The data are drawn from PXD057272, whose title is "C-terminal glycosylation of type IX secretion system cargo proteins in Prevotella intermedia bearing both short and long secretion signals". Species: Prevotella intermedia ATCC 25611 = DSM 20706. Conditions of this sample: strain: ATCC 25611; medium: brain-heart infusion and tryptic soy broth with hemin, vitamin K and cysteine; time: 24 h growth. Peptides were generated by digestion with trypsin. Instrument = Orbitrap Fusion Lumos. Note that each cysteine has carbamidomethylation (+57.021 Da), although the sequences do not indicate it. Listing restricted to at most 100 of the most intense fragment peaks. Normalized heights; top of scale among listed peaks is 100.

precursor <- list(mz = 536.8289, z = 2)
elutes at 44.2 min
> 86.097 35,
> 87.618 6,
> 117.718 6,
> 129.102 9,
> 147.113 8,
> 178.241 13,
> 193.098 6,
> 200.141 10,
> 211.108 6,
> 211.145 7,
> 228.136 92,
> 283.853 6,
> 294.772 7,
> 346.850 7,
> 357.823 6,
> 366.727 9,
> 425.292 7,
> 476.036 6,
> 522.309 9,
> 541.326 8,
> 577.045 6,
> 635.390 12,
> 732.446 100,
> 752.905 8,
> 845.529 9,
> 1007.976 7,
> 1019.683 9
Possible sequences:
* INIPLYIAR (0.99)
Modified residues: none
Calculated monoisotopic mass: 1071.6441 Da
Error: -0.8 ppm
Matched intensity: 70%
Cleavages seen: 4 of 8
Residues the ladder does not order: I1-N2, Y6-R9
Fragment assignments: 86.097 = imm. L/I, 200.141 = a2, 211.108 = b2-NH3, 211.145 = internal IP, 228.136 = b2, 366.727 = y6++, 522.309 = y4, 635.390 = y5, 732.446 = y6, 845.529 = y7